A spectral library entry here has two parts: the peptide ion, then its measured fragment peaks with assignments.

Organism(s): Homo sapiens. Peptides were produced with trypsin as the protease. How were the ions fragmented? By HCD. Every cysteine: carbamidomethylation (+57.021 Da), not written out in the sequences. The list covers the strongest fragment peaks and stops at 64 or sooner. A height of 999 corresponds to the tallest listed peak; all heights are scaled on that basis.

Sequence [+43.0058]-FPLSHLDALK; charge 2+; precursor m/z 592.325
120.080 364 immonium F
129.102 184 y1-H2O
130.086 174 y1-NH3
136.075 90
141.102 62
147.112 322 y1
155.117 155
163.086 192 a1
173.128 140 int LS-CO
175.086 120
175.118 55
183.112 209 int LS-H2O
183.148 336 int PL-CO
191.081 71 b1
199.180 78
200.139 833
201.123 148 int LS
211.143 140 int PL
217.133 264
225.097 55 int SH
227.175 51
228.133 94
245.127 162
260.196 70 y2
271.106 52
288.134 82 b2
296.195 59
298.175 90 int PLS
331.175 69
331.232 162 y3
338.181 56 int LSH
349.185 139
360.154 198
367.694 68
392.220 123 y7++
446.258 124 y4
448.762 99 y8++
450.233 137
453.207 75 int SHLD
478.727 296
488.283 122 y9-H2O++
497.288 999 y9++
507.219 53
524.244 98
550.298 69
559.343 155 y5
570.821 281
583.811 79 precursor-NH3++
590.260 62
597.301 161
608.270 63
637.328 158
663.344 121 int PLSHLD
696.400 233 y6
712.326 235
734.380 154
750.409 60
783.432 726 y7
847.463 127
859.394 275
881.446 64
896.516 410 y8
956.446 645
993.568 222 y9
Chance of being right: 99%

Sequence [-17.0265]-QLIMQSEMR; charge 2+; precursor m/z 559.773
101.072 47 immonium Q
104.054 380 immonium M
105.066 53
120.081 123
129.103 88
130.087 82
136.076 78
147.113 137
149.075 89
157.134 56
158.093 50 y1-NH3
169.134 103
173.129 112
175.120 240 y1
183.113 47
187.108 674
187.144 51
197.129 96 a2
199.181 61
201.124 177
215.103 513
215.139 48
217.138 186 int IM-CO
225.125 61 b2
245.133 77 int IM
248.161 128
260.107 218 int MQ
260.198 58
261.161 56
289.134 56 y2-NH3
306.160 420 y2
310.213 236 a3
314.171 65
314.209 117
316.646 51 y5-H2O++
338.208 621 b3
347.230 51
382.659 68 y6-NH3++
391.172 64 y6++
391.239 71
393.251 96
423.186 48
435.203 146 y3
441.199 77
462.258 107
469.250 60 b4
506.218 54
522.236 999 y4
563.287 118
575.342 102
577.935 60
632.283 184 y5-H2O
633.270 233 y5-NH3
634.331 202
650.294 947 y5
676.390 164
705.362 265
746.298 99
764.312 49 y6-NH3
777.440 78
781.335 883 y6
806.410 440
871.432 66
905.478 216
Chance of being right: 99%

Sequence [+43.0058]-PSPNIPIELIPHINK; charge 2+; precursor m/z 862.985
120.080 209
129.102 144 y1-H2O
130.086 64 y1-NH3
136.075 181
147.112 103 y1
157.097 63
167.081 54
169.133 53
173.127 84
175.119 125
183.112 63
183.148 68
185.092 63
187.143 53
199.180 68
200.139 52
201.123 79
212.102 745
227.174 63
228.097 67 b2
228.133 96
235.118 192
242.112 67
261.155 101 y2
280.164 56
297.190 249
325.185 329 int PNI
340.185 79 int PIE
342.174 132
348.200 68 int IPH
372.223 129
374.240 78 y3
396.187 74
421.180 108 b4-H2O
439.191 169 b4
453.267 131 int IPIE
455.260 91
480.255 58
491.258 53
506.271 122
509.267 154
524.282 55 a5
534.258 71
552.275 167 b5
558.317 86
566.353 95 int PIELI
590.339 64
608.349 999 y5
721.440 61 y6
749.439 53 y13++
749.943 72 y13++ M+1
800.458 53
819.512 54
834.519 57 y7
913.557 78
914.530 57
963.562 68 y8
1115.625 357
1156.671 55 y10-NH3
1173.693 933 y10
1206.616 78
1246.663 56
1347.728 61
1505.778 79
Chance of being right: 99%